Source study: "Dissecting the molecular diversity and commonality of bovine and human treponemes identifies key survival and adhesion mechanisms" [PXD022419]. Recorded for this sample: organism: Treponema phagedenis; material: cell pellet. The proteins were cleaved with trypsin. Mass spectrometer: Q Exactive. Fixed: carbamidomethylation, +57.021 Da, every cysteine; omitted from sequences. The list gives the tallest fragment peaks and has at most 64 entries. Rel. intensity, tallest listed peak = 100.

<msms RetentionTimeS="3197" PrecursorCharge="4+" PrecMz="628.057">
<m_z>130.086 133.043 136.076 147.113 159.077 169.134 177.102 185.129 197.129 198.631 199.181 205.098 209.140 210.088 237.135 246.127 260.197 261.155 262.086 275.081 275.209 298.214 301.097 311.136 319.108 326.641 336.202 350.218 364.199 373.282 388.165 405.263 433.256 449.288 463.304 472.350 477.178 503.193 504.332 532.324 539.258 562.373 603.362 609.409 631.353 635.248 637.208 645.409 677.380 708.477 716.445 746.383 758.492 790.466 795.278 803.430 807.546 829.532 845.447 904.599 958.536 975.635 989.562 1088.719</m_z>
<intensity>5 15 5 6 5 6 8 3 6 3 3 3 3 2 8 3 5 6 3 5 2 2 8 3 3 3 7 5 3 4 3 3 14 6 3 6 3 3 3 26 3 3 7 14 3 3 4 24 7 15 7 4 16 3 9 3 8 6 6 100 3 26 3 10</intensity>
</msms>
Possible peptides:
1. GFVQDDAHIFCTEAQISSEVKK, probability 90%
Monoisotopic mass: 2508.1955 Da; From protein: Threonine--tRNA ligase (thrS, A0A0B7GZ01); Position in protein: 318-339; Measured neutral mass: 2508.199 Da; Residues the ladder does not order: G1-F2, V3-E13, A14-Q15, S17-V20
Ions assigned: 133.043 -> imm C(cam), 177.102 -> a2, 677.380 -> y6, 147.113 -> y1, 130.086 -> y1-NH3, 989.562 -> y9, 790.466 -> y7, 205.098 -> b2, 275.209 -> y2